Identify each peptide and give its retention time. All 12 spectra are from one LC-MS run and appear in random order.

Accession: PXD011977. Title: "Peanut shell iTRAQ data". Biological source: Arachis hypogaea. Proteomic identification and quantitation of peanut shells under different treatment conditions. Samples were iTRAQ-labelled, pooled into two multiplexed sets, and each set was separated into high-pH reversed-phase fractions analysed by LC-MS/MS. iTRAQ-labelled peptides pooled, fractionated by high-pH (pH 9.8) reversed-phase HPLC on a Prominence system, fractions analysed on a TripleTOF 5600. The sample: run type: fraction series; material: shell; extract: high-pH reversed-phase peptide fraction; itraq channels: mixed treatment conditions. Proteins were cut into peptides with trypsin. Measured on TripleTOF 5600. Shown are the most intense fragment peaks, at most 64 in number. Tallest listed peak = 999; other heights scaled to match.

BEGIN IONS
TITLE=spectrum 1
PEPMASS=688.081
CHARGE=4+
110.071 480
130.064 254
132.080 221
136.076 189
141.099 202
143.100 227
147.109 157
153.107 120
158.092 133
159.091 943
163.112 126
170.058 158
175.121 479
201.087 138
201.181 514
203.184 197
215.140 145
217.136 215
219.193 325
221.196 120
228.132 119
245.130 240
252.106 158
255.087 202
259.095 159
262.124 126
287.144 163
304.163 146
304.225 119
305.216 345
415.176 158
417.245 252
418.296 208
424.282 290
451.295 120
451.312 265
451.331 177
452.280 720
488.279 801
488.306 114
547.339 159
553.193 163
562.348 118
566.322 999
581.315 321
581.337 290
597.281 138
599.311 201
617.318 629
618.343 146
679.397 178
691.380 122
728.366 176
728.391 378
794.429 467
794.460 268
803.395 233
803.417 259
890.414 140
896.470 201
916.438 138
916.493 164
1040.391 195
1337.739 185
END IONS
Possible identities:
#1 [iTRAQ8plex]-FNLDPFNEHNDADLWEALER, confident, 99%
Fragment assignments:
m/z 110.071: imm(H)
m/z 158.092: y1-NH3+
m/z 159.091: imm(W)
m/z 175.121: y1+
m/z 201.087: EA internal
m/z 228.132: NL internal
m/z 245.130: PF internal
m/z 304.163: y2+
m/z 417.245: y3+
m/z 424.282: a1+
m/z 452.280: b1+
m/z 488.279: y4+
m/z 566.322: b2+
m/z 599.311: y5-H2O+
m/z 617.318: y5+
m/z 679.397: b3+
m/z 794.429: b4+
m/z 803.395: y6+
m/z 916.493: y7+
RT: 53.4 min

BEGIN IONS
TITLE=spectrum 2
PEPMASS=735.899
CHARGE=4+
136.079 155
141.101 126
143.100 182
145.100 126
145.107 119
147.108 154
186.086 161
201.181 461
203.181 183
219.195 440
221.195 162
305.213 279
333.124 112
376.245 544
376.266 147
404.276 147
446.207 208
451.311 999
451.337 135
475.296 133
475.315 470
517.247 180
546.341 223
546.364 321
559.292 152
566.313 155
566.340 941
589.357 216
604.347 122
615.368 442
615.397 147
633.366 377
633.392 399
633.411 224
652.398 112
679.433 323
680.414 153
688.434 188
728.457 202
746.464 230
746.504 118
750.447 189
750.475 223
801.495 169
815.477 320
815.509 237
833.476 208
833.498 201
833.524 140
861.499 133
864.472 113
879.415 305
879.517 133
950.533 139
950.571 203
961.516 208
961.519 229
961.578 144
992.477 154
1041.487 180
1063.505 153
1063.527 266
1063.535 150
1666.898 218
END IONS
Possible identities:
#1 [iTRAQ8plex]-AVASISAGNDELIGQM[Oxidation]IAEAIDK[iTRAQ8plex], confident, 99%
Fragment assignments:
m/z 186.086: GQ internal
m/z 305.213: intact tag
m/z 376.245: b1+
m/z 446.207: IGQM[Oxidation] internal
m/z 451.311: y1+
m/z 475.315: b2+
m/z 546.364: b3+
m/z 566.340: y2+
m/z 615.368: b4-H2O+
m/z 633.392: b4+
m/z 679.433: y3+
m/z 728.457: b5-H2O+
m/z 746.464: b5+
m/z 750.475: y4+
m/z 815.477: b6-H2O+
m/z 833.498: b6+
m/z 861.499: y5-H2O+
m/z 879.517: y5+
m/z 950.533: y6+
m/z 961.578: b8+
RT: 48.1 min

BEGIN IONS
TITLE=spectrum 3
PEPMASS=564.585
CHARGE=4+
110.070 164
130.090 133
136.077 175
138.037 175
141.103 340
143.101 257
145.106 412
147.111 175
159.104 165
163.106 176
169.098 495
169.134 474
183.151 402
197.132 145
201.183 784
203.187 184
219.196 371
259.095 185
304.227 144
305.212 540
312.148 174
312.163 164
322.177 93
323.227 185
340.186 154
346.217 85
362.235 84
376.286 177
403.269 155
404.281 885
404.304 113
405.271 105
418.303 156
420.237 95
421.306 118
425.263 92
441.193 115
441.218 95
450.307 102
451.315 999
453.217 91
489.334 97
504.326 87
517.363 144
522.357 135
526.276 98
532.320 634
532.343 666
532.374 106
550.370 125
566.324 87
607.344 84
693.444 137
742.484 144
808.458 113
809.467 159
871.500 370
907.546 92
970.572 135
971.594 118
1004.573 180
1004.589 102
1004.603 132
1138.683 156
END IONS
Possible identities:
#1 [iTRAQ8plex]-VQPIEVPAIPVDELK[iTRAQ8plex], confident, 99%
Fragment assignments:
m/z 305.212: intact tag
m/z 322.177: PIE-H2O internal
m/z 340.186: PIE internal
m/z 376.286: a1+
m/z 404.281: b1+
m/z 451.315: y1+
m/z 532.343: b2+
m/z 607.344: PIEVPA internal
m/z 693.444: y3+
m/z 742.484: b4+
m/z 808.458: y4+
m/z 907.546: y5+
m/z 970.572: b6+
m/z 1004.589: y6+
m/z 1138.683: b8+
RT: 37.3 min

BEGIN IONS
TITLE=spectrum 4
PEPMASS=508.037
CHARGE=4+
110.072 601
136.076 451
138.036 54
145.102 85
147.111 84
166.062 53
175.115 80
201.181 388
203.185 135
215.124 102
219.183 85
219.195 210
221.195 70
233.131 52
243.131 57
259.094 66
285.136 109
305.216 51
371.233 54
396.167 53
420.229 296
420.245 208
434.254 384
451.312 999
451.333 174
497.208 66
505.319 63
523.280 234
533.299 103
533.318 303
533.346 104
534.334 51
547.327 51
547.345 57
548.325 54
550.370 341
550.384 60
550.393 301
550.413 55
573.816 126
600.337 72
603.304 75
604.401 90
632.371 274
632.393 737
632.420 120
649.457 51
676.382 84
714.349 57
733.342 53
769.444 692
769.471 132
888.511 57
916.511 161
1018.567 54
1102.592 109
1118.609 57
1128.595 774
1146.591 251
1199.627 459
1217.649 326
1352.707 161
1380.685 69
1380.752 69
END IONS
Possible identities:
#1 [iTRAQ8plex]-DLVHFETAYVVK[iTRAQ8plex], confident, 99%
Fragment assignments:
m/z 110.072: imm(H)
m/z 136.076: imm(Y)
m/z 420.245: b1+
m/z 451.312: y1+
m/z 505.319: a2+
m/z 523.280: b6++
m/z 533.318: b2+
m/z 533.346: y2-NH3+
m/z 548.325: y7-H2O++
m/z 550.384: y2+
m/z 573.816: b7++
m/z 604.401: a3+
m/z 632.393: b3+
m/z 632.420: y3-NH3+
m/z 649.457: y3+
m/z 769.444: b4+
m/z 888.511: a5+
m/z 916.511: b5+
m/z 1118.609: a7+
m/z 1128.595: b7-H2O+
m/z 1146.591: b7+
m/z 1199.627: b8-H2O+
m/z 1217.649: b8+
m/z 1352.707: a9+
m/z 1380.685: b9+
m/z 1380.752: y9-NH3+
RT: 25.1 min

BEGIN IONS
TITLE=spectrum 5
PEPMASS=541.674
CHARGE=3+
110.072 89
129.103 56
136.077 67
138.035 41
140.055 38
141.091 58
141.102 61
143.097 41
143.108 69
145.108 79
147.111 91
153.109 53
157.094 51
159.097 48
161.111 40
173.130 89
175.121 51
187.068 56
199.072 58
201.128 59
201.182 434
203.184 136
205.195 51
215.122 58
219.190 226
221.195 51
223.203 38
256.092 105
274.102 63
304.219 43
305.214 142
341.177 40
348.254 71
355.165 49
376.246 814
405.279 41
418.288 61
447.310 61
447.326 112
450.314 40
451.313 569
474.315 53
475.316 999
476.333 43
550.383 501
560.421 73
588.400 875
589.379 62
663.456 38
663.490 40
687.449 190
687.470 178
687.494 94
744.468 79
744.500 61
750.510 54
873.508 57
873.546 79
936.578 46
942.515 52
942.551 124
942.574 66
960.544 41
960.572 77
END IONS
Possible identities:
#1 [iTRAQ8plex]-AVLVGESIVK[iTRAQ8plex], confident, 99%
Fragment assignments:
m/z 256.092: GES-H2O internal
m/z 274.102: GES internal
m/z 305.214: intact tag
m/z 348.254: a1+
m/z 376.246: b1+
m/z 447.326: a2+
m/z 451.313: y1+
m/z 475.316: b2+
m/z 550.383: y2+
m/z 588.400: b3+
m/z 687.470: b4+
m/z 744.500: b5+
m/z 750.510: y4+
m/z 873.546: b6+
m/z 936.578: y6+
m/z 942.551: b7-H2O+
m/z 960.572: b7+
RT: 24.1 min

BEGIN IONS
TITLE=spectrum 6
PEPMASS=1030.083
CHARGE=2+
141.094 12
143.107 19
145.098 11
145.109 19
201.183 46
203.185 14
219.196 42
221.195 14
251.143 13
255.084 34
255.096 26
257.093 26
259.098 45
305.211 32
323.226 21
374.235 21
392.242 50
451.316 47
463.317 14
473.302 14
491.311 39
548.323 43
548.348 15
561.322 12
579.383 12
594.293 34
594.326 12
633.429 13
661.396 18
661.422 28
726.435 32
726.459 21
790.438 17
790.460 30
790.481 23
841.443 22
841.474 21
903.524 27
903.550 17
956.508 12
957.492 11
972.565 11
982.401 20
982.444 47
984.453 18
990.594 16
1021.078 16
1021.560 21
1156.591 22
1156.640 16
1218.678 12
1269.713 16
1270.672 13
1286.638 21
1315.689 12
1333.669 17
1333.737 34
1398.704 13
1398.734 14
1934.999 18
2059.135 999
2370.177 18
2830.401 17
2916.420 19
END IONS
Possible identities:
#1 [iTRAQ8plex]-SVGIELSLDDFQK[iTRAQ8plex], confident, 99%
Fragment assignments:
m/z 305.211: intact tag
m/z 392.242: b1+
m/z 451.316: y1+
m/z 463.317: a2+
m/z 473.302: b2-H2O+
m/z 491.311: b2+
m/z 579.383: y2+
m/z 633.429: a4+
m/z 661.422: b4+
m/z 726.435: y3+
m/z 790.460: b5+
m/z 841.474: y4+
m/z 903.550: b6+
m/z 956.508: y5+
m/z 972.565: b7-H2O+
m/z 990.594: b7+
m/z 1021.078: precursor-H2O++
m/z 1021.560: precursor-NH3++
m/z 1218.678: b9+
m/z 1269.713: y8+
m/z 1315.689: b10-H2O+
m/z 1333.737: b10+
m/z 1398.734: y9+
RT: 36.5 min

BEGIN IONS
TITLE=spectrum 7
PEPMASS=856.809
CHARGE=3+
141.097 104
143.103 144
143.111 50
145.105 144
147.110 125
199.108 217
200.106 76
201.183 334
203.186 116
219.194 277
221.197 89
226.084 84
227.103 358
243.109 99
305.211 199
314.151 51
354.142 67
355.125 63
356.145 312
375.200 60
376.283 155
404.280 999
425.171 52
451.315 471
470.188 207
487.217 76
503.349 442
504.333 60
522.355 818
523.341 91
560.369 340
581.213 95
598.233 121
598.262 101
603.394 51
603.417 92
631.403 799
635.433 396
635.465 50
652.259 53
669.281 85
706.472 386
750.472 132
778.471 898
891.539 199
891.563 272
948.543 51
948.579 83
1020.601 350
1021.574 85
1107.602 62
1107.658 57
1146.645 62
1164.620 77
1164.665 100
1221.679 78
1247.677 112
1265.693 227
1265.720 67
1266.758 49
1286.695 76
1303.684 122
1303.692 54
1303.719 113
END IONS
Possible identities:
#1 [iTRAQ8plex]-VVGAFLESGTPEENQAIAK[iTRAQ8plex], confident, 99%
Fragment assignments:
m/z 199.108: TP internal
m/z 227.103: PE internal
m/z 243.109: NQ internal
m/z 305.211: intact tag
m/z 356.145: PEE internal
m/z 375.200: VGAF internal
m/z 376.283: a1+
m/z 404.280: b1+
m/z 451.315: y1+
m/z 470.188: PEEN internal
m/z 503.349: b2+
m/z 522.355: y2+
m/z 560.369: b3+
m/z 631.403: b4+
m/z 635.433: y3+
m/z 669.281: PEENQA internal
m/z 706.472: y4+
m/z 778.471: b5+
m/z 891.563: b6+
m/z 948.579: y6+
m/z 1020.601: b7+
m/z 1146.645: b9-H2O+
m/z 1164.665: b9+
m/z 1247.677: b10-H2O+
m/z 1265.693: b10+
m/z 1286.695: y9-NH3+
m/z 1303.719: y9+
RT: 36.6 min

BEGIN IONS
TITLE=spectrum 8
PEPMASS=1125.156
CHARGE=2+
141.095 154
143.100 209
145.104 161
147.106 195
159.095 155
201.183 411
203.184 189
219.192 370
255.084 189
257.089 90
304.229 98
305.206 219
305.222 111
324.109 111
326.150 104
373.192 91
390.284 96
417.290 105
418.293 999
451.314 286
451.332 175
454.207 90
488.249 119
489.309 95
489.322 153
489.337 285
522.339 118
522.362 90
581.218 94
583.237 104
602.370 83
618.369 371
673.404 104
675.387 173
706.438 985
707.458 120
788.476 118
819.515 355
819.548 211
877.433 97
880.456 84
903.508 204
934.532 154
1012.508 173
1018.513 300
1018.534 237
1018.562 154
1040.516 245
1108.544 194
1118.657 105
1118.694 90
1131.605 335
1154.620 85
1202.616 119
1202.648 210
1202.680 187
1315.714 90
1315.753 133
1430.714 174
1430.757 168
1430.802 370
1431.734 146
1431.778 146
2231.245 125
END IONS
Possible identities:
#1 [iTRAQ8plex]-LAEGLDDLALDIPSAK[iTRAQ8plex], confident, 99%
Fragment assignments:
m/z 418.293: b1+
m/z 451.314: y1+
m/z 489.337: b2+
m/z 522.362: y2+
m/z 618.369: b3+
m/z 675.387: b4+
m/z 706.438: y4+
m/z 788.476: b5+
m/z 819.515: y5+
m/z 903.508: b6+
m/z 934.532: y6+
m/z 1018.534: b7+
m/z 1118.657: y8+
m/z 1131.605: b8+
m/z 1202.648: b9+
m/z 1315.753: b10+
m/z 1430.757: b11+
RT: 50.5 min

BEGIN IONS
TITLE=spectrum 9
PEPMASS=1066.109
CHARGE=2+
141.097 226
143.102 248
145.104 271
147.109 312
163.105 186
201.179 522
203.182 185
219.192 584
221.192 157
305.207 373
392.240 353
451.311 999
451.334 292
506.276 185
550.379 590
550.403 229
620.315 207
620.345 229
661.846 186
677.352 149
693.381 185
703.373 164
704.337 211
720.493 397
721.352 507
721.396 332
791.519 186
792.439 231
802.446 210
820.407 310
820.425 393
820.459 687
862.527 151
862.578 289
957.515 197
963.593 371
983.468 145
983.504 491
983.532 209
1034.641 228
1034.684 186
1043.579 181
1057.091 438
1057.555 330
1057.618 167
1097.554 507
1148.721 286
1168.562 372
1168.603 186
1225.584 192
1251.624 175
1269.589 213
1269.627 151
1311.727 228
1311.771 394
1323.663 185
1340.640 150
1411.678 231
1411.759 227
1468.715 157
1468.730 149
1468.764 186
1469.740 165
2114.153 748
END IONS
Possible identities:
#1 [iTRAQ8plex]-SNNTVYNATAAGIVK[iTRAQ8plex], confident, 99%
Fragment assignments:
m/z 392.240: b1+
m/z 451.311: y1+
m/z 550.379: y2+
m/z 703.373: b4-H2O+
m/z 720.493: y4+
m/z 791.519: y5+
m/z 802.446: b5-H2O+
m/z 820.459: b5+
m/z 862.578: y6+
m/z 983.504: b6+
m/z 1034.641: y8+
m/z 1057.091: precursor-H2O++
m/z 1097.554: b7+
m/z 1168.603: b8+
m/z 1251.624: b9-H2O+
m/z 1269.627: b9+
m/z 1311.771: y10+
m/z 1323.663: b10-NH3+
m/z 1468.730: b12+
m/z 1469.740: b12+ M+1
RT: 15.0 min

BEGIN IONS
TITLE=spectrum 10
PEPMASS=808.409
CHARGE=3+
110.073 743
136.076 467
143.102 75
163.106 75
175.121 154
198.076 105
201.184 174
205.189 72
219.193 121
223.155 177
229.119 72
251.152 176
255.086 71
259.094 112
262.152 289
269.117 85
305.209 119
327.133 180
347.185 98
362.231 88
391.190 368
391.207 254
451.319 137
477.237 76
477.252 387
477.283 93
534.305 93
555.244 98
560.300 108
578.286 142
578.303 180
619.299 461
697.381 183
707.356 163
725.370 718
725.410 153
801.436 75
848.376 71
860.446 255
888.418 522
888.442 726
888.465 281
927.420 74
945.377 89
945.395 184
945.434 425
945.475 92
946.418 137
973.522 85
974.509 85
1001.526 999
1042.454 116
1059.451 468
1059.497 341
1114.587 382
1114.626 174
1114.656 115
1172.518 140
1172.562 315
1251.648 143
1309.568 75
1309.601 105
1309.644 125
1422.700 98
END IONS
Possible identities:
#1 [iTRAQ8plex]-GDTFYIIHINPNDLDESR, confident, 99%
Fragment assignments:
m/z 110.073: imm(H)
m/z 136.076: imm(Y)
m/z 175.121: y1+
m/z 223.155: IH-CO internal
m/z 229.119: DL internal
m/z 251.152: IH internal
m/z 262.152: y2+
m/z 305.209: intact tag
m/z 362.231: b1+
m/z 391.190: y3+
m/z 477.252: b2+
m/z 560.300: b3-H2O+
m/z 578.303: b3+
m/z 619.299: y5+
m/z 697.381: a4+
m/z 707.356: b4-H2O+
m/z 725.370: b4+
m/z 848.376: y7+
m/z 860.446: a5+
m/z 888.442: b5+
m/z 927.420: y8-H2O+
m/z 945.434: y8+
m/z 973.522: a6+
m/z 1001.526: b6+
m/z 1042.454: y9-NH3+
m/z 1059.451: y9+
m/z 1114.626: b7+
m/z 1172.562: y10+
m/z 1251.648: b8+
m/z 1309.601: y11+
m/z 1422.700: y12+
RT: 35.1 min

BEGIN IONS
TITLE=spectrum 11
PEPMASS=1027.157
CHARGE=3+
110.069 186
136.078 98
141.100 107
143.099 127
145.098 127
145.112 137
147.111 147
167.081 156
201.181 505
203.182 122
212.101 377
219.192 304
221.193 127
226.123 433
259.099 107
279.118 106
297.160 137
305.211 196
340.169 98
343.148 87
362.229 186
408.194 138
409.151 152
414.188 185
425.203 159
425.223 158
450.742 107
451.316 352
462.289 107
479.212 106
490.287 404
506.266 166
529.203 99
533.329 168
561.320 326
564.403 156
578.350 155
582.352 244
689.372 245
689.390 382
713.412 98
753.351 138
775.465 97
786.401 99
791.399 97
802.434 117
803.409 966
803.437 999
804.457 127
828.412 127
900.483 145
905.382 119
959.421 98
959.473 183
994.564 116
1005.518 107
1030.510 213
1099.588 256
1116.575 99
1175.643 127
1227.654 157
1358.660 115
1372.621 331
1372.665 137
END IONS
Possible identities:
#1 [iTRAQ8plex]-GQAQNPQAQMFSDPNMAMDMMK[iTRAQ8plex], confident, 99%
Fragment assignments:
m/z 305.211: intact tag
m/z 362.229: b1+
m/z 451.316: y1+
m/z 462.289: a2+
m/z 490.287: b2+
m/z 533.329: a3+
m/z 561.320: b3+
m/z 582.352: y2+
m/z 689.390: b4+
m/z 713.412: y3+
m/z 786.401: b5-NH3+
m/z 803.437: b5+
m/z 828.412: y4+
m/z 900.483: b6+
m/z 959.473: y5+
m/z 1030.510: y6+
m/z 1099.588: b8+
m/z 1227.654: b9+
m/z 1358.660: b10+
m/z 1372.621: y9+
RT: 35.5 min

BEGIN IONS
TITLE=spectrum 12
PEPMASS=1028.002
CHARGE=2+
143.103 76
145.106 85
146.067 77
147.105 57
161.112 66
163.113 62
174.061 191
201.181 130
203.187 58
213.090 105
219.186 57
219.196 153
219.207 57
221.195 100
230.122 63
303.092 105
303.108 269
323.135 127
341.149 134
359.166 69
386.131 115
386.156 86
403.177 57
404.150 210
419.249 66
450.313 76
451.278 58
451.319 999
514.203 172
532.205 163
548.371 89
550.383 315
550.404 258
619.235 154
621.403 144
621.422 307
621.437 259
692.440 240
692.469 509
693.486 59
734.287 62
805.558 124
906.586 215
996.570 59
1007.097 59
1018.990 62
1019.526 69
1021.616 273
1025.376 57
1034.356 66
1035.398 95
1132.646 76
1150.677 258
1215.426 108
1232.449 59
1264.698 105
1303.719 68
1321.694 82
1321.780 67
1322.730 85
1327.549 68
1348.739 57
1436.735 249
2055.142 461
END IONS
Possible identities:
#1 [Acetyl]-METQSDGNEDTIAAVK[iTRAQ8plex], confident, 99%
Fragment assignments:
m/z 174.061: b1+
m/z 386.131: b3-H2O+
m/z 404.150: b3+
m/z 451.319: y1+
m/z 514.203: b4-H2O+
m/z 532.205: b4+
m/z 550.383: y2+
m/z 619.235: b5+
m/z 621.422: y3+
m/z 692.469: y4+
m/z 805.558: y5+
m/z 906.586: y6+
m/z 1018.990: precursor-H2O++
m/z 1021.616: y7+
m/z 1034.356: b9+
m/z 1132.646: y8-H2O+
m/z 1150.677: y8+
m/z 1232.449: b11-H2O+
m/z 1264.698: y9+
m/z 1303.719: y10-H2O+
m/z 1436.735: y11+
RT: 19.1 min